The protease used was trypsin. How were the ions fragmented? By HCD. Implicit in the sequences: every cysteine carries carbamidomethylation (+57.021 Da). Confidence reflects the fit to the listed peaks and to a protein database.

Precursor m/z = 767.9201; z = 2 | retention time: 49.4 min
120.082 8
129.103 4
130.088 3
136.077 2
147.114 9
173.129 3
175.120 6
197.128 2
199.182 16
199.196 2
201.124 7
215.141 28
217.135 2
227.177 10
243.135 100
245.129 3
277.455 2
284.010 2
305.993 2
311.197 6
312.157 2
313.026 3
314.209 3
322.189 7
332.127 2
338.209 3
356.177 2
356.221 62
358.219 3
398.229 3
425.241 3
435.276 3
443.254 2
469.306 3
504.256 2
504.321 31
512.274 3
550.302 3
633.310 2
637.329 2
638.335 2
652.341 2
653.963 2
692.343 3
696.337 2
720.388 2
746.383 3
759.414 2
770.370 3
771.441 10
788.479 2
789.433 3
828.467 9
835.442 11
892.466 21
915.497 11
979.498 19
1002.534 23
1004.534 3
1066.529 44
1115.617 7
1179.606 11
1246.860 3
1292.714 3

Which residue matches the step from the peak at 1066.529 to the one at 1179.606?
The gap comes to 113.077. The residue that fits is leucine or isoleucine (L/I), residue mass 113.084.

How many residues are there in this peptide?
Peptide length = 14 residues.

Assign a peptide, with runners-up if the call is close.
LELLSSGPSM(ox)PFIK
Match confidence: 99%

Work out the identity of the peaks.
120.082 = F immonium, 129.103 = y1-18, 130.088 = y1-17, 147.114 = y1, 173.129 = int. LS-28, 199.182 = int. LL-28, 201.124 = int. LS, 215.141 = a2, 217.135 = int. PF-28, 227.177 = int. LL, 243.135 = b2, 245.129 = int. PF, 314.209 = int. LLS, 332.127 = int. PSM(ox), 338.209 = b3-18, 356.221 = b3, 443.254 = int. ELLS, 469.306 = b4, 504.321 = y4, 638.335 = y12-17(2+), 771.441 = y7-64, 828.467 = y8-64, 835.442 = y7, 892.466 = y8, 915.497 = y9-64, 979.498 = y9, 1002.534 = y10-64, 1066.529 = y10, 1115.617 = y11-64, 1179.606 = y11

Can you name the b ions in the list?
b2, b3 and b4.

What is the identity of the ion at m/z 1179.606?
m/z 1179.606 = y11; the last 11 residues (LSSGPSMPFIK), charge 1+.

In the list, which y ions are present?
y1, y4, y7, y8, y9, y10 and y11.

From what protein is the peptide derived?
Mediator of RNA polymerase II transcription subunit 13 (MED13, Q9UHV7), residues 948 to 961.